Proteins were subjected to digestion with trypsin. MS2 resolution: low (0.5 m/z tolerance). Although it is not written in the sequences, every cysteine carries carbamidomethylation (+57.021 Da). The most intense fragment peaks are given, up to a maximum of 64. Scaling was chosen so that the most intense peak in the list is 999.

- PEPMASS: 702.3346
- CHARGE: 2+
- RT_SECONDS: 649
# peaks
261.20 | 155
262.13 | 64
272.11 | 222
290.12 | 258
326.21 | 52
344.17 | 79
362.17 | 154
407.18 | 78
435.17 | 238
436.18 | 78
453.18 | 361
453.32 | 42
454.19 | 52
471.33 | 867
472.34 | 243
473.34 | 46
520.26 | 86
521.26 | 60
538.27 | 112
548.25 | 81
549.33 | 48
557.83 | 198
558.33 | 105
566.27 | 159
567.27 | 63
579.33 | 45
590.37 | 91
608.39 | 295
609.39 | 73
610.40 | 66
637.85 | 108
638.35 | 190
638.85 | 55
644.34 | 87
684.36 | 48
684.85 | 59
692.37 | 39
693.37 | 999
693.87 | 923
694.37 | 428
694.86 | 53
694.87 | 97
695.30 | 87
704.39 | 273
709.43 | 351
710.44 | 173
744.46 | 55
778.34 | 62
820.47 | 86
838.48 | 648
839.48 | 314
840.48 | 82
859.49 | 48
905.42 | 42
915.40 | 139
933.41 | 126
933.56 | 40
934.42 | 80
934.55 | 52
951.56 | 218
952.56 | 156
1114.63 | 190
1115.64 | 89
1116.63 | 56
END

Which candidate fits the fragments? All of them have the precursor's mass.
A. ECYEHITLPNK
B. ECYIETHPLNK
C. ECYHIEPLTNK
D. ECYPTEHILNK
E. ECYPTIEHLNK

B, peptide ECYIETHPLNK. Matched b and y ion counts: 9 for A, 14 for B, 10 for C, 7 for D and 7 for E.

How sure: 0.99
Identified fragments:
| m/z | ion |
|---|---|
| 261.20 | y2 |
| 272.11 | b2-H2O |
| 290.12 | b2 |
| 435.17 | b3-H2O |
| 453.18 | b3 |
| 471.33 | y4 |
| 472.34 | y4 isotope |
| 538.27 | a4 |
| 548.25 | b4-H2O |
| 557.83 | y9++ |
| 566.27 | b4 |
| 567.27 | b4 isotope |
| 590.37 | y5-H2O |
| 608.39 | y5 |
| 609.39 | y5 isotope |
| 637.85 | y10++ |
| 692.37 | y6-NH3 |
| 693.37 | precursor-H2O++ |
| 709.43 | y6 |
| 710.44 | y6 isotope |
| 778.34 | b6-H2O |
| 820.47 | y7-H2O |
| 838.48 | y7 |
| 839.48 | y7 isotope |
| 905.42 | a7 |
| 915.40 | b7-H2O |
| 933.41 | b7 |
| 951.56 | y8 |
| 952.56 | y8 isotope |
| 1114.63 | y9 |
| 1115.64 | y9 isotope |